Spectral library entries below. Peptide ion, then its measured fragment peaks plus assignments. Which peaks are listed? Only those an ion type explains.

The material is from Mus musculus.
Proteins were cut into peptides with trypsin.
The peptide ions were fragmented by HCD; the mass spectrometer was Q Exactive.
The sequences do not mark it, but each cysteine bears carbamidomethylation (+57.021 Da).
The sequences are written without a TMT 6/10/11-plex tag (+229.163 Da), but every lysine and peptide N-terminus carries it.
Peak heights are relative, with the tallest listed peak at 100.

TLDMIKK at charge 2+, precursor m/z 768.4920
230.170 <100> "whole tag"
559.328 <52> "b3"
489.331 <35> "y4^2+"
977.656 <32> "y4"
376.275 <29> "y1"
331.217 <23> "b1"
733.531 <21> "y2"
690.368 <17> "b4"
759.486 <13> "p-18^2+"
1092.682 <13> "y5"
1205.767 <12> "y6"
803.451 <11> "b5"
444.301 <10> "b2"
303.222 <10> "a1"
1160.708 <9> "b6"
846.615 <9> "y3"
Confidence: confident

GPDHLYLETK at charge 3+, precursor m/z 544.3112
110.071 <100> "Imm-H"
499.270 <100> "b3"
318.668 <94> "b4^2+"
636.329 <46> "b4"
230.170 <30> "whole tag"
477.322 <30> "y2"
606.365 <28> "y3"
136.075 <25> "Imm-Y"
376.275 <24> "y1"
719.448 <24> "y4"
375.210 <19> "b5^2+"
882.511 <18> "y5"
249.159 <11> "int. LY-28"
608.333 <7> "a4"
588.354 <7> "y3-18"
749.413 <5> "b5"
277.154 <5> "int. LY"
287.191 <4> "b1"
456.741 <3> "b6^2+"
618.319 <3> "b4-18"
309.663 <3> "b4-18^2+"
721.417 <3> "a5"
243.134 <2> "int. LE"
Confidence: confident

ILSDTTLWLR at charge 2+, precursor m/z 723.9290
230.170 <100> "whole tag"
175.119 <41> "y1"
159.091 <35> "Imm-W"
343.254 <27> "b1"
789.460 <22> "y6"
315.259 <21> "a1"
860.492 <15> "b6"
1104.604 <15> "y9"
658.396 <14> "b4"
973.578 <11> "b7"
456.337 <10> "b2"
842.480 <7> "b6-18"
991.519 <7> "y8"
158.092 <7> "y1-17"
271.176 <7> "y2-17"
457.255 <7> "y3-17"
759.443 <6> "b5"
Confidence: confident